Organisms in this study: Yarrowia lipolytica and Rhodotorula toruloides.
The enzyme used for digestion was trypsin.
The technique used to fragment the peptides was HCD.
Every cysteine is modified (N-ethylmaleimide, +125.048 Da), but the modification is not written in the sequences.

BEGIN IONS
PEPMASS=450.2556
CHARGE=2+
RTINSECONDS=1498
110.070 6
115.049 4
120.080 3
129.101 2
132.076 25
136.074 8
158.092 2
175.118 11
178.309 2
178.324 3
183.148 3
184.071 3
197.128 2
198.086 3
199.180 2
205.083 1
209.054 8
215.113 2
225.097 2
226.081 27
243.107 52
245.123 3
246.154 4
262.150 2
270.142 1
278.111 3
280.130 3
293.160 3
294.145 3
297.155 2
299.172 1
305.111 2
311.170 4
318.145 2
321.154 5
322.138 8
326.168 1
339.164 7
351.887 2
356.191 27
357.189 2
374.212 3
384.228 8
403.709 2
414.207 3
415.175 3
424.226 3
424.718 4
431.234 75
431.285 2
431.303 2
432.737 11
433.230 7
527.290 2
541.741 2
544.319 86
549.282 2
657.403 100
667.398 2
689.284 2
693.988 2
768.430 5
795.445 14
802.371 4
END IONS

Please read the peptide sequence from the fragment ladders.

The neutral mass calculated from the precursor m/z 450.2556 and charge 2+ is 898.497 Da.

y-ion ladder, read starting at the C-terminus, from H2O plus a proton (19.018):
y1 175.118: +156.100 = R
y2 246.154: +71.036 = A
y3 374.212: +128.058 = Q
y4 431.234: +57.022 = G
y5 544.319: +113.085 = L/I
y6 657.403: +113.084 = L/I
MH+ exceeds the last y ion by 242.10, corresponding to a gap (could be N + Q, in either order)

Stepping through the b ions from the N-terminus, beginning from a proton (1.007):
b2 243.107: +242.100 = a gap (could be N + Q, in either order)
b3 356.191: +113.084 = L/I

Result: <gap 242.100>LLGQAR, incomplete where a mass is shown. Leu and Ile weigh the same, so both are written L.

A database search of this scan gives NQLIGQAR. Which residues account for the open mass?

Gap 242.100 -> NQ (242.102)
The whole peptide comes to 898.498 Da, against 898.497 measured.

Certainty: near certain
Peak labels:
y6	657.403
y5	544.319
y4	431.234
b2	243.107
b3	356.191
b2-NH3	226.081
y1	175.118
b3-NH3	339.164
y7-NH3	768.430
y2	246.154
y3	374.212
y4-NH3	414.207
y5-NH3	527.290
b2-H2O	225.097
y1-NH3	158.092
a2	215.113
y3-NH3	357.189
int(IGQ)	299.172